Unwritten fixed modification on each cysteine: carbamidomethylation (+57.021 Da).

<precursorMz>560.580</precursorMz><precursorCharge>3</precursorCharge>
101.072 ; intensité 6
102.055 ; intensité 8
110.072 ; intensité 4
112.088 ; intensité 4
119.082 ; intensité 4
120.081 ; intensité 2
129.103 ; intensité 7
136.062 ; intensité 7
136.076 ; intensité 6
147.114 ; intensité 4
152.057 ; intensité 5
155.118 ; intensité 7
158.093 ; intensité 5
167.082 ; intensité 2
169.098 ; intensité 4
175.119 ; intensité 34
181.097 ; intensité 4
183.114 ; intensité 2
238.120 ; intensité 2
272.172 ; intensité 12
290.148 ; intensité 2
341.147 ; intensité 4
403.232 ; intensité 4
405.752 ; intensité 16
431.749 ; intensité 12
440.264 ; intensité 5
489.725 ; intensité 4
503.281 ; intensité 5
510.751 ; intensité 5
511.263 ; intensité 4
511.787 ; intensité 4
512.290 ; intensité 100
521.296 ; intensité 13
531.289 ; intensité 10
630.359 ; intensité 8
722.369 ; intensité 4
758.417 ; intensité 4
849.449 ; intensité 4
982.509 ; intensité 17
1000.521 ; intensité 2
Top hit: EAT[+79.9663]PENAEQVQIDR (prob. 0.90)
Calculated monoisotopic mass: 1678.7200 Da; Share of listed intensity explained: 25%; Cleavages seen: 6 of 13; Precursor neutral mass: 1678.718 Da
Assigned peaks:
- y1, 175.119
- y4, 531.289
- y5, 630.359
- a1, 102.055
- Imm-Q, 101.072
- y1-NH3, 158.093
- y6, 758.417
- internal PEN, 341.147
- Imm-R-NH3, 112.088
- y3, 403.232
- y2, 290.148

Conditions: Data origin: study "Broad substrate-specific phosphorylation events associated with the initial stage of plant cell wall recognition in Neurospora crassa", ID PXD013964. Species: Neurospora crassa. Recorded for this sample: strain: FGSC 2489; genotype: wild type; medium: Vogel's salts, pre-grown on 2% sucrose; treatment: cellobiose; dose: 0.5%; time: 2 minute; extract: IMAC phosphopeptide enrichment. Digest: trypsin. Measurements were performed with Q Exactive as the instrument.